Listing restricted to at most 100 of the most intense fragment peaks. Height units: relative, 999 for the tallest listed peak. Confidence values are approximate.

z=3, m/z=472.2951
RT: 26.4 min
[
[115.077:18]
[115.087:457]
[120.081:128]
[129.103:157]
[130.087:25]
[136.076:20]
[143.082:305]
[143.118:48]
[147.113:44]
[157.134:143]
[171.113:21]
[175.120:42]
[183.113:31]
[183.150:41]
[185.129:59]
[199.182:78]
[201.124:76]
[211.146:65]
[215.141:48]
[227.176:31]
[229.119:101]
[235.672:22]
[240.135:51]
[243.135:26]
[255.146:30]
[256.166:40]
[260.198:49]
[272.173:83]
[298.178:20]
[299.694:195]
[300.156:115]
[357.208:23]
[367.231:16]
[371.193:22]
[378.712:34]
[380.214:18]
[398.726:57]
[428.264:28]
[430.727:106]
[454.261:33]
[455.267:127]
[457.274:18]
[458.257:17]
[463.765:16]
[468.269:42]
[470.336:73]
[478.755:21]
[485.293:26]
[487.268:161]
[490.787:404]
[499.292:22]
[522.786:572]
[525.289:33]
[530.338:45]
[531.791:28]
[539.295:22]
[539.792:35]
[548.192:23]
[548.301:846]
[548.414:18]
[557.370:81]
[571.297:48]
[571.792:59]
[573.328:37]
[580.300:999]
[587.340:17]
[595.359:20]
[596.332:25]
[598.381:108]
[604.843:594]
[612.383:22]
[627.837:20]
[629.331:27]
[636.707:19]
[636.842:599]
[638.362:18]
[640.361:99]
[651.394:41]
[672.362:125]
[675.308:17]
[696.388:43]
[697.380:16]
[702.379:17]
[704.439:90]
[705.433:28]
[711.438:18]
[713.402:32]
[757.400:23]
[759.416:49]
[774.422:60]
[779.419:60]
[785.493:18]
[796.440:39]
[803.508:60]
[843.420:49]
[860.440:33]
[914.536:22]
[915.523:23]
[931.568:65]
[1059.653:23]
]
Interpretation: ILEKQVFSPIIK, probability 0.90
Formula: C68H115N15O17
Precursor mass error: +2.8 ppm
Matched intensity: 12%
Bonds covered: 10 of 11
Protein match: Ferredoxin--NADP+ reductase (SAMN02745219_02205, A0A1M6I5J4)
Precursor neutral mass: 1413.863 Da
Fragment matches:
129.103,y1-H2O
120.081,F immonium
704.439,y6
557.370,y5
199.182,a2
470.336,y4
931.568,y8
803.508,y7
260.198,y2
530.338,y9^2
147.113,y1
651.394,y11^2
227.176,b2
130.087,y1-NH3
1059.653,y9
235.672,y4^2
914.536,y8-NH3
298.178,b5-NH3^2
711.438,b6
785.493,y7-H2O
Probable second peptide in the scan: AALDAIM[Oxidation]DLGRPR (3+, m/z 472.26): b2 143.082, y1 175.120, b3 256.166, y2 272.173, b4 371.193, y4 485.293, y5 598.381, y7 860.440

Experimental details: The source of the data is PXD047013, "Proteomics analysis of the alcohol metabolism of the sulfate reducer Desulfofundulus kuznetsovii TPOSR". Sample from Desulfofundulus sp. TPOSR. The sample: strain: TPOSR (DSM 110707); genome: GCF_011393055.1; material: cells; treatment: lactate (20 mM) as electron donor; time: mid-exponential phase. The enzyme used for digestion was trypsin. Run on Orbitrap Exploris 480, fragmented with HCD.